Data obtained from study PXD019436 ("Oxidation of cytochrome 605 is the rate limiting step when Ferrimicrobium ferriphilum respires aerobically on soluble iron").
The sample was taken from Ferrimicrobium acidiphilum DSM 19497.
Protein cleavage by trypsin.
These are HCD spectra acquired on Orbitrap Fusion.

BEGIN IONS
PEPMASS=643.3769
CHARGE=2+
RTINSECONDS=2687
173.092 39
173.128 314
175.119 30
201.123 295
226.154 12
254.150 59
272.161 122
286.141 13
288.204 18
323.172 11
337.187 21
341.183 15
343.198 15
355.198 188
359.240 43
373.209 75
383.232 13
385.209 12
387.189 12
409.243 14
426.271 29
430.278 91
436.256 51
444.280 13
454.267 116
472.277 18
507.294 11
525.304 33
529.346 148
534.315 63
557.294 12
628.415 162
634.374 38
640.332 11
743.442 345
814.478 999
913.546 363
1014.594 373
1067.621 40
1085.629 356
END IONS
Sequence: SLATVADVVAALR [confident, 99%]
Modified residues: none | Bonds covered: 11 of 12 | Protein's organism: Ferrimicrobium acidiphilum | Cleavage: one end was not made by the enzyme | Order not fixed by the main ion series: S1-L2
Marked peaks:
mz,ion
175.119,y1
288.204,y2
359.240,y3
430.278,y4
529.346,y5
628.415,y6
743.442,y7
814.478,y8
913.546,y9
1014.594,y10
1085.629,y11
201.123,b2
272.161,b3
373.209,b4
472.277,b5
1067.621,y11-H2O
534.315,y11-H2O++
254.150,b3-H2O
355.198,b4-H2O
454.267,b5-H2O
525.304,b6-H2O
640.332,b7-H2O
173.128,a2
444.280,a5
634.374,parent-H2O++
173.092,internal-AT
286.141,internal-VAD
343.198,internal-ATVA
385.209,internal-VADV
387.189,internal-TVAD